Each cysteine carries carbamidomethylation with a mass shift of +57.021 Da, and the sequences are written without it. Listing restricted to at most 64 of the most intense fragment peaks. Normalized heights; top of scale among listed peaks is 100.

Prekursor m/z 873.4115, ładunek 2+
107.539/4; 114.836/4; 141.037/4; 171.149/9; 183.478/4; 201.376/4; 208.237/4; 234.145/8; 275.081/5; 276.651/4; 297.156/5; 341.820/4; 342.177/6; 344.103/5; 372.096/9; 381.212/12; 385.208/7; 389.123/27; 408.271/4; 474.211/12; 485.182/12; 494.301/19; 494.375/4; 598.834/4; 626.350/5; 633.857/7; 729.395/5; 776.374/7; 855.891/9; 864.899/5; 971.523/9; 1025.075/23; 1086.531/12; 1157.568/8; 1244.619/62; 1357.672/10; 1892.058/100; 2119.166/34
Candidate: CGGNLGTDGSVAYLFSK 99%
Modified residues: only the fixed ones; Elemental formula: C75H116N20O26S; Intensity explained: 36%; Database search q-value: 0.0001; From protein: Probable transcriptional regulatory protein YebC (yebC, P67176); Taxon: Escherichia coli; Neutral mass: 1744.808 Da
Annotation:
107.539/4 unassigned; 114.836/4 unassigned; 141.037/4 unassigned; 171.149/9 unassigned; 183.478/4 unassigned; 201.376/4 unassigned; 208.237/4 unassigned; 234.145/8 y2; 275.081/5 b3; 276.651/4 unassigned; 297.156/5 unassigned; 341.820/4 unassigned; 342.177/6 internal GGNL; 344.103/5 unassigned; 372.096/9 b4-NH3; 381.212/12 y3; 385.208/7 unassigned; 389.123/27 b4; 408.271/4 unassigned; 474.211/12 unassigned; 485.182/12 b5-NH3; 494.301/19 y4; 494.375/4 unassigned; 598.834/4 unassigned; 626.350/5 unassigned; 633.857/7 unassigned; 729.395/5 unassigned; 776.374/7 unassigned; 855.891/9 unassigned; 864.899/5 parent-NH3++; 971.523/9 y9; 1025.075/23 unassigned; 1086.531/12 unassigned; 1157.568/8 unassigned; 1244.619/62 y12; 1357.672/10 unassigned; 1892.058/100 unassigned; 2119.166/34 unassigned

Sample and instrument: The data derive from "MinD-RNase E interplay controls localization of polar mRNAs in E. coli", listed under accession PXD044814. organism=Escherichia coli. The study asks which proteins localize E. coli mRNAs to the cell poles. Polar transcripts tagged with MS2 binding sites, or an untagged binding-site control, were expressed in a minicell-producing strain. Proteins bound to MS2-GFP were pulled down from purified minicells with anti-GFP and identified by LC-MS/MS. Sample conditions: strain: chi1488 (minicell-producing); material: minicells (cell poles); extract: anti-GFP pull-down of MS2-GFP-bound RNA, on-bead tryptic digest. Protein cleavage by trypsin. Acquired on Q Exactive Plus. Note that fragments of known charge are reported as if singly charged.